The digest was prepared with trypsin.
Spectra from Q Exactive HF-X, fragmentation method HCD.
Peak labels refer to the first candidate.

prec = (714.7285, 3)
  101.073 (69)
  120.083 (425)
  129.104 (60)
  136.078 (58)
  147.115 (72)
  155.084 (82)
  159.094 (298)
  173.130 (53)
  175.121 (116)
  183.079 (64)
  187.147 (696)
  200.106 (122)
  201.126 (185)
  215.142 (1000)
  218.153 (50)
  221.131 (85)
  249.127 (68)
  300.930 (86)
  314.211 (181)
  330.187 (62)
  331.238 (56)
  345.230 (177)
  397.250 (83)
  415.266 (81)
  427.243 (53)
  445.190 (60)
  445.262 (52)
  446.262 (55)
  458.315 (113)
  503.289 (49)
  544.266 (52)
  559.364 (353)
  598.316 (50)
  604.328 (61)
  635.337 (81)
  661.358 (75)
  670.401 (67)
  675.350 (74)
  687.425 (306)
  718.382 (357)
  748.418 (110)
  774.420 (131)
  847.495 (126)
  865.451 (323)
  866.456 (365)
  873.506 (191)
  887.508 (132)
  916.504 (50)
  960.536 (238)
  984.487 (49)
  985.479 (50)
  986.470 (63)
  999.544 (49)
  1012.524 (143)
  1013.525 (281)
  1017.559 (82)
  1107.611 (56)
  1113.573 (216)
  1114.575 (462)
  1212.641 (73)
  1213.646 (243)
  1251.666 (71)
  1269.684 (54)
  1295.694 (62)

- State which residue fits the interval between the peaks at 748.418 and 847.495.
  They sit 99.077 apart, and that matches valine (V) (residue mass 99.068).

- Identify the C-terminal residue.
  Arginine [R].

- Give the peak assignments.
  175.121 y1 | 345.230 y3 | 458.315 y4 | 559.364 y5 | 687.425 y6 | 873.506 y7 | 960.536 y8 | 1107.611 y9 | 1295.694 y11 | 200.106 b2 | 635.337 b6 | 748.418 b7 | 847.495 b8 | 1269.684 b12 | 670.401 y6-NH3 | 183.079 b2-NH3 | 1017.559 b10-H2O | 1251.666 b12-H2O | 101.073 immonium Q | 120.083 immonium F | 159.094 immonium W

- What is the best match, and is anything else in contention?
  AQQVAHIVSTFSWQTLGLR [99%]
Likely also present: TLVTFFGGTGDLAK/2 at m/z 713.89, with 147.115 y1 | 215.142 b2 | 218.153 y2 | 314.211 b3 | 331.238 y3 | 503.289 y5 | 661.358 y7 | 718.382 y8 | 865.451 y9 | 1012.524 y10 | 1113.573 y11 | 1212.641 y12